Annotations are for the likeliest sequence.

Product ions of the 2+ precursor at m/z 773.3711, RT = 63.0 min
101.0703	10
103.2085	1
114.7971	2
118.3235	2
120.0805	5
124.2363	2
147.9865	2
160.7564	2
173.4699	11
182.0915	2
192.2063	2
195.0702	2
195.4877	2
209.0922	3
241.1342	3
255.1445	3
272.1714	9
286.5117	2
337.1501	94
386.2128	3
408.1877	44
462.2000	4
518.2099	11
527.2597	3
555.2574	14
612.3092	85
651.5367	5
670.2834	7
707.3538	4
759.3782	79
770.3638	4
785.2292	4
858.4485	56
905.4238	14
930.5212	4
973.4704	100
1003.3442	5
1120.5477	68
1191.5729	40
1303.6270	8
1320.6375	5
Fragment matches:
272.17	y(2)
386.21	y(3)
612.31	y(5)
759.38	y(6)
858.45	y(7)
973.47	y(8)
1120.55	y(9)
1191.57	y(10)
255.14	y(2)-NH3
209.09	b(2)-H2O
337.15	b(3)-H2O
408.19	b(4)-H2O
555.26	b(5)-H2O
670.28	b(6)-H2O
462.20	int QAFD
101.07	Q immonium
120.08	F immonium
Suggested sequence: EPQAFDVFPENPR
Conf.: 0.99
Precursor error: +1.1 ppm | Bond coverage: 8 of 12 | From protein: Proline-rich transmembrane protein 3 (PRRT3, Q5FWE3) | Location: 54-66 | Measured neutral mass: 1544.728 Da

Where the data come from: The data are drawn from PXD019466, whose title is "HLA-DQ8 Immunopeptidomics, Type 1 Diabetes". Taxon: Homo sapiens. Sample details: material: B lymphoblastoid cells (EBV-transformed), HLA-DQ8 immunopurified peptides; extract: anti-HLA-DQ immunoaffinity, acid elution. These are peptides measured without any protease digest. What were the spectra measured on? Orbitrap Fusion.